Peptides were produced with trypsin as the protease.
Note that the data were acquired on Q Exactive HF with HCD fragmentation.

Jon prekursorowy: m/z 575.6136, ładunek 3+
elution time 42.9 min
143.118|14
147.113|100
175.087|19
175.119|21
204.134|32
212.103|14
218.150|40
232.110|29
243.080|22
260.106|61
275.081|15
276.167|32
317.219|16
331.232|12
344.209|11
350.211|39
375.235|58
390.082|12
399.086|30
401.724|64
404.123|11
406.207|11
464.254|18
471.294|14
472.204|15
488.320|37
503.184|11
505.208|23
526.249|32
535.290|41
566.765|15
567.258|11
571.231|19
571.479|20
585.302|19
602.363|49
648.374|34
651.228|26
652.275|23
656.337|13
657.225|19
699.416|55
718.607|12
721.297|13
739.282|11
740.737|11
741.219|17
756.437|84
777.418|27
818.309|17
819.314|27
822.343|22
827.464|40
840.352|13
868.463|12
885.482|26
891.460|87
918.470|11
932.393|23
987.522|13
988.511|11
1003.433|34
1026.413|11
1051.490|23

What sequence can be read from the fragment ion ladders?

Converting the precursor at m/z 575.6136 (3+) to neutral mass gives 1723.819 Da.

y series (read from the C-terminus; start 19.018, water plus a proton):
y1 175.119: +156.101 = R
y2 276.167: +101.048 = T
y3 375.235: +99.068 = V
y4 488.320: +113.085 = L/I
y5 602.363: +114.043 = N
y6 699.416: +97.053 = P
y7 756.437: +57.021 = G
y8 885.482: +129.045 = E
Remainder from the last y ion to MH+: 839.34 = residues left unassigned

b series, N-terminal end first, starting from the mass of a proton (1.007):
b? 505.208: +504.201 = residues left unassigned
b? 652.275: +147.067 = F
b? 840.352: +188.077 = a gap, perhaps G + M, or S + T
b? 1026.413: +186.061 = a gap, perhaps W, or A + D, or E + G

From these steps alone: <gap 504.201>F<gap 188.077>EGPNLVTR. Leu and Ile weigh the same, so both are written L.

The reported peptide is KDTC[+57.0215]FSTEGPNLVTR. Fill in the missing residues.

504.201 = KDTC[+57.0215] (calculated 504.200)
188.077 = ST (calculated 188.080)
Peptide mass: 1723.820 Da (calculated).

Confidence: very strong
Peak labels: 175.119 -> y1 | 276.167 -> y2 | 350.211 -> y6^2 | 375.235 -> y3 | 471.294 -> y4-17 | 488.320 -> y4 | 505.208 -> b4 | 602.363 -> y5 | 652.275 -> b5 | 699.416 -> y6 | 721.297 -> b6-18 | 756.437 -> y7 | 822.343 -> b7-18 | 840.352 -> b7 | 885.482 -> y8 | 1026.413 -> b9